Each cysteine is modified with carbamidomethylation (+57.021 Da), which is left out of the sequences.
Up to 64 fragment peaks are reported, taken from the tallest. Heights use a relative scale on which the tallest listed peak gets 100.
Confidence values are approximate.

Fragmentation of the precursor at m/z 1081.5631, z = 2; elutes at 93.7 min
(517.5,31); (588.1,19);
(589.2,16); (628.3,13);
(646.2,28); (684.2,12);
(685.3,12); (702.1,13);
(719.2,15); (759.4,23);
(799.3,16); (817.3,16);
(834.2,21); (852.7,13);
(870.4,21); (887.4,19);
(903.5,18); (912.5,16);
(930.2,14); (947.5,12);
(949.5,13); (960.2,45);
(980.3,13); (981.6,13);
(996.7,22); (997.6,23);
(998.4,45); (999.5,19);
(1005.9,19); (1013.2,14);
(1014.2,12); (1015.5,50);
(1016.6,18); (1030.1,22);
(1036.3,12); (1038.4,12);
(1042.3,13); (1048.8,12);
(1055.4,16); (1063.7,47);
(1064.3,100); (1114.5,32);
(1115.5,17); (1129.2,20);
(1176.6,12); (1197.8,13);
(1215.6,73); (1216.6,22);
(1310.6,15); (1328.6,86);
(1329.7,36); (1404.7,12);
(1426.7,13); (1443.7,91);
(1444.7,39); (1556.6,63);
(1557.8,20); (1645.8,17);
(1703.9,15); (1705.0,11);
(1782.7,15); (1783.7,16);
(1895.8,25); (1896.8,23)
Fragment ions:
- y5, 646.2
- y6 +I, 759.4
- y7 +Q, 887.4
- y8 +Q, 1015.5
- y9 +V, 1114.5
- y10 +T, 1215.6
- y11 +L, 1328.6
- y12 +D, 1443.7
- y13 +L, 1556.6
- y14 +F, 1703.9
- y16++ +NT, 960.2
- b6, 719.2
- b7 +D, 834.2
- b8 +L, 947.5
- b14, 1645.8
- b15 +H, 1782.7
- b16 +L, 1895.8
- y5-H2O, 628.3
- y7-NH3, 870.4
- y8-NH3, 998.4
- y11-H2O, 1310.6
- y12-NH3, 1426.7
- b5-H2O, 588.1
- b7-NH3, 817.3
- b8-NH3, 930.2
- y8-NH3 isotope, 999.5
- y8 isotope, 1016.6
- y9 isotope, 1115.5
- y10 isotope, 1216.6
- y11 isotope, 1329.7
- y12 isotope, 1444.7
- y14 isotope, 1705.0
- b15 isotope, 1783.7
- b16 isotope, 1896.8
ID: NENTFLDLTVQQIEHLNK[Label:13C(6)]
Confidence in the match: 99%
Other contenders: none found
Molecular formula: C88[13C]6H150N26O32
Intensity explained: 62%
Species: Mus musculus
Observed mass: 2161.112 Da
Stretches of unproven order: N1-E2, N3-T4, N17-K18

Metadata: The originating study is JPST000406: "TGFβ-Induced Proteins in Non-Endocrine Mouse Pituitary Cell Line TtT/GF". The sample material stems from Mus musculus. The sample: strain: TtT/GF; material: cultured cells; silac mix: vehicle (light) and TGFβ (heavy); fraction: fraction 4. Digestion enzyme: trypsin. Which instrument? LTQ Orbitrap. Fragment tolerance: 0.5 m/z.